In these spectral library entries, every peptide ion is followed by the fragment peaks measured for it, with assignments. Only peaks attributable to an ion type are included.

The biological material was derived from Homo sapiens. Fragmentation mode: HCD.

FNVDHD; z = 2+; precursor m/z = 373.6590
BEGIN PEAKS
110.072[1127] = H immonium
120.081[10000] = F immonium
234.124[247] = a2
245.093[544] = b2-NH3
253.094[1022] = y2-H2O
262.120[771] = b2
271.105[2747] = y2
352.162[443] = internal-VDH
365.144[198] = precursor-NH3++
368.121[501] = y3-H2O
386.132[2092] = y3
466.204[436] = internal-NVDH
467.189[556] = y4-H2O
485.201[1628] = y4
581.230[247] = y5-H2O
582.217[2365] = y5-NH3
599.244[2367] = y5
END PEAKS
Estimated confidence: probable